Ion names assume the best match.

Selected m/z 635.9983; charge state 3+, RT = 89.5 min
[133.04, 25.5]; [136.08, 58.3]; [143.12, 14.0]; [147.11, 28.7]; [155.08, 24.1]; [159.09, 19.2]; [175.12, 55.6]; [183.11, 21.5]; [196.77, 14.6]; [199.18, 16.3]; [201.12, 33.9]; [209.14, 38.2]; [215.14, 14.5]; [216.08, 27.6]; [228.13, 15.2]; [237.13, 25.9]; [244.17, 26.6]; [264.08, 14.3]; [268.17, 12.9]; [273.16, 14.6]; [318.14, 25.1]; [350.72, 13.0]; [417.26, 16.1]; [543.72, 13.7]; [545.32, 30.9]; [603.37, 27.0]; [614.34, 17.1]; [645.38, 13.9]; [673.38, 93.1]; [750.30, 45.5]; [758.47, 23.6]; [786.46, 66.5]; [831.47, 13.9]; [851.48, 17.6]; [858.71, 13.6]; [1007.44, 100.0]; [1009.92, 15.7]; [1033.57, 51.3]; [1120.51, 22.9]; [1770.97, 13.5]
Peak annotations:
y1	175.12
y4++	318.14
y5	750.30
y8	1007.44
y9	1120.51
b3	417.26
b4	545.32
b4++	273.16
b5	673.38
b6	786.46
a5	645.38
a6	758.47
internal IS-H2O	183.11
internal IS	201.12
imm(C(cam))	133.04
imm(Y)	136.08
Leading candidate: RLFQQIISAVDYC(+57.02)HR
Probability correct: 0.99
Molecular formula: C84H132N26O23S
Precursor mass error: +2.7 ppm
Intensity explained: 57%
Bonds covered: 8 of 14
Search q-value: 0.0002
Observed mass: 1904.973 Da

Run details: Species: Dicentrarchus labrax. Conditions of this sample: material: liver; time: 85 days of feeding. Digestion protease: trypsin. MS used: Q Exactive.